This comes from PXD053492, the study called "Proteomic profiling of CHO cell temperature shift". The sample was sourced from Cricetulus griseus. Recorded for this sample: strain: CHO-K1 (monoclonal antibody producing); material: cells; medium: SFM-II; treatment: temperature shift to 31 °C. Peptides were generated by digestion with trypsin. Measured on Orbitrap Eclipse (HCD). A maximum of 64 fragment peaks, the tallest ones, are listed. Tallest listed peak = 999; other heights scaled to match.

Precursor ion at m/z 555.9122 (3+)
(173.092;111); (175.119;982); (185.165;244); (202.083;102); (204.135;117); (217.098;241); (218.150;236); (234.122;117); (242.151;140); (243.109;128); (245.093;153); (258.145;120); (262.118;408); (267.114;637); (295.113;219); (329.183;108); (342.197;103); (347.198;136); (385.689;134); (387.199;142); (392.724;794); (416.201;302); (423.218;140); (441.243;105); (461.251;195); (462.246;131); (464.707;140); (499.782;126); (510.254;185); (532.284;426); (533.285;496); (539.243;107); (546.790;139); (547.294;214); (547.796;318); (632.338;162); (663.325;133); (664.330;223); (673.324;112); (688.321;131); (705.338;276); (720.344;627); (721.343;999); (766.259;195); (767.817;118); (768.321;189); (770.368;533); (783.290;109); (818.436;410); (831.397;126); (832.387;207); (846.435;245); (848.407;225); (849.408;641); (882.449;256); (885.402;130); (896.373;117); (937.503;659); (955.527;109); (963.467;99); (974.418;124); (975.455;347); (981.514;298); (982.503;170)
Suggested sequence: IQNHC[Carbamidomethyl]QDPYYEAK
Certainty: probable, 90%
Mods: carbamidomethylation on C5
Chemical formula: C72H104N20O24S
Error: -6.3 ppm
Share of listed intensity explained: 13%
Bonds covered: 7 of 12
Observed mass: 1664.715 Da
Residues the ladder does not order: I1-Q2, N3-Q6, A12-K13
Ion assignments:
- y2+, 218.150
- b2+, 242.151
- y3-H2O+, 329.183
- y3+, 347.198
- y6++, 385.689
- y4+, 510.254
- y5+, 673.324
- y12-H2O++, 767.817
- y12-NH3++, 768.321
- y6+, 770.368
- y7+, 885.402
- b7+, 896.373
Likely co-fragmented peptide: FNQGMANTAR [z=2] - y1+ 175.119, b2+ 262.118, y4+ 461.251, y5+ 532.284, y6+ 663.325, y7+ 720.344, y8+ 848.407